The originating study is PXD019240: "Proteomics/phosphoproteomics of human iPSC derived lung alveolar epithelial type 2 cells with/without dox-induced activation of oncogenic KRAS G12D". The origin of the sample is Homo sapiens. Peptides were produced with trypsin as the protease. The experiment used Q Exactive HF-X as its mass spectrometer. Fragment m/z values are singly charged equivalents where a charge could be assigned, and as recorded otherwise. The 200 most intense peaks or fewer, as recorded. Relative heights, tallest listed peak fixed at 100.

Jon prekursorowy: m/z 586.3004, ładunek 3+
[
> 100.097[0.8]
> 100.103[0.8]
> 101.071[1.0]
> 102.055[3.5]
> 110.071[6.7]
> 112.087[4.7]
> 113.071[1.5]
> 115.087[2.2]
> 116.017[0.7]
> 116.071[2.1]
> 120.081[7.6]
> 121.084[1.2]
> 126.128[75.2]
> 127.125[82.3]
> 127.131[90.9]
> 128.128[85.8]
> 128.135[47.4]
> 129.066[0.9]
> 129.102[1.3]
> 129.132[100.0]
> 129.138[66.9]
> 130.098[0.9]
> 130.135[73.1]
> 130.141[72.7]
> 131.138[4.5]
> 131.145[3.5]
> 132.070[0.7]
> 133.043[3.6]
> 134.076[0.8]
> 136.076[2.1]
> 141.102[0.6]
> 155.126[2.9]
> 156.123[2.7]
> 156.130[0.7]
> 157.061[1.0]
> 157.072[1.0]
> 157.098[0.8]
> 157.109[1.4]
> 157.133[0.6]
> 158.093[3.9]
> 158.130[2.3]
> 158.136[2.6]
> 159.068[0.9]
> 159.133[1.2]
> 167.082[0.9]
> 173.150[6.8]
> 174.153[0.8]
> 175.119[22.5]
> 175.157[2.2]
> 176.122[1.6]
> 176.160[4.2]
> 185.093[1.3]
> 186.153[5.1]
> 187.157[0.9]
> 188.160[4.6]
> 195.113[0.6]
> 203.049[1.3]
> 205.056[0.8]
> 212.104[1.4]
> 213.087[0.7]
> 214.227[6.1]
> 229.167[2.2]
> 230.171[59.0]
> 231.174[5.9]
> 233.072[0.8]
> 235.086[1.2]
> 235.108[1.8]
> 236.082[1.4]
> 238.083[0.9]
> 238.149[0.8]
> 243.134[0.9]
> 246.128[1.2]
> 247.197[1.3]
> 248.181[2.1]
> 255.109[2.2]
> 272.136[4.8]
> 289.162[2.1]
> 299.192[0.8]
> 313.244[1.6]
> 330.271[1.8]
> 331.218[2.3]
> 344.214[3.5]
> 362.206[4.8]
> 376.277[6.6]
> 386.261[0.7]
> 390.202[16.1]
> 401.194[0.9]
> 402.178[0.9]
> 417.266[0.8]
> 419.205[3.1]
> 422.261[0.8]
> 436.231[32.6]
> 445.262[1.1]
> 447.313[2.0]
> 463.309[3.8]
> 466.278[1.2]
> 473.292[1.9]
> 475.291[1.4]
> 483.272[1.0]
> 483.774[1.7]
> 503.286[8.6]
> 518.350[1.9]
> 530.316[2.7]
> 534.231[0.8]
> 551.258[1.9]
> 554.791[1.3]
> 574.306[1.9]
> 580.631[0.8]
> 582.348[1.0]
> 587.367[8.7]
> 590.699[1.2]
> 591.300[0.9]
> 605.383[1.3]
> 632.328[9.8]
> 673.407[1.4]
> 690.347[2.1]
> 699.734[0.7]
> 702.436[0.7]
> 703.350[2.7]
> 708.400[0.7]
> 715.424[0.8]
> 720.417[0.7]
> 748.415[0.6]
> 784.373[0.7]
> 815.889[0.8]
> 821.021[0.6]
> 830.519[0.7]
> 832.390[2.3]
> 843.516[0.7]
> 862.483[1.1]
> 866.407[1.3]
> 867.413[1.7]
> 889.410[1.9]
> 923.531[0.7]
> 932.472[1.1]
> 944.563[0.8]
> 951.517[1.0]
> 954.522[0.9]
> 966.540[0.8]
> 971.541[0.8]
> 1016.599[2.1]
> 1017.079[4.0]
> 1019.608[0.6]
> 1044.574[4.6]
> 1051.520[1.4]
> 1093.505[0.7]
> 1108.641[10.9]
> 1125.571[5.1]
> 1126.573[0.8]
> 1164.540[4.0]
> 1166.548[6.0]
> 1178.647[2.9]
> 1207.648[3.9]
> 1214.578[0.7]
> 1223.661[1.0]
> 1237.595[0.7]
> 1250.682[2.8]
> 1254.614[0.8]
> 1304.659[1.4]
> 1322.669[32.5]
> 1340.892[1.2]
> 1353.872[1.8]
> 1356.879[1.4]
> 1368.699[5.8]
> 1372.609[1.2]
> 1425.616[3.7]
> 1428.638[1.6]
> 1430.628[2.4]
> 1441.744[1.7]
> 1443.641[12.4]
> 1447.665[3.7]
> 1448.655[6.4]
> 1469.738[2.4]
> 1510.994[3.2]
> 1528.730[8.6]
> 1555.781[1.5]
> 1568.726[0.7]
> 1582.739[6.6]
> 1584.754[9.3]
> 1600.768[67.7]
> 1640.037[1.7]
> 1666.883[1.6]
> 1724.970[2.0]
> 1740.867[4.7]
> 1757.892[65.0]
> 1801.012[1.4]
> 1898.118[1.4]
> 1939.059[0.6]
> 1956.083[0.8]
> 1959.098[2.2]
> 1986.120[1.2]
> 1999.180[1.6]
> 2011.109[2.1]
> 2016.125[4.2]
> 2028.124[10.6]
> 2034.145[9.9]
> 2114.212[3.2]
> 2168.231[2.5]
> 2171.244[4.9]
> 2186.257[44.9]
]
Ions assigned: y1 +R (175.12) | y2 +N (289.16) | y3 +F (436.23) | y4 +D (551.26) | y6(2+) +GK[TMT6plex] (483.27) | y7 +C[Carbamidomethyl] (1125.57) | y8 +E (1254.61) | b1 +[TMT6plex]-C[Carbamidomethyl] (390.20) | b2 +L (503.29) | b3 +E (632.33) | y1-18 (157.11) | y1-17 (158.09) | y2-17 (272.14) | y3-17 (419.21) | y4-17 (534.23) | y8-17 (1237.60) | a1 (362.21) | a2 (475.29) | prec-17(3+) (580.63) | Imm-E (102.06) | Imm-R-17 (112.09) | Imm-F (120.08) | Imm-C(cam) (133.04) | tag ion (230.17) | reporter ion (126.13) | reporter ion (127.13) | reporter ion (127.13) | reporter ion (128.13) | reporter ion (128.14) | reporter ion (129.13) | reporter ion (129.14) | reporter ion (130.14) | reporter ion (130.14) | reporter ion (131.14) | reporter ion (131.15) | Imm-F 13C (121.08) | y1 13C (176.12) | tag ion 13C (231.17) | y7 13C (1126.57)
Leading candidate: [TMT6plex]-C[Carbamidomethyl]LEC[Carbamidomethyl]GK[TMT6plex]DFNR
Probability: 0.99
PTMs: a TMT 6/10/11-plex tag on the N-terminus, carbamidomethylation on C1, carbamidomethylation on C4 and a TMT 6/10/11-plex tag on K6 | Calculated monoisotopic mass: 1755.8802 Da | Intensity explained: 62% | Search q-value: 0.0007 | Species: Homo sapiens | Measured neutral mass: 1755.879 Da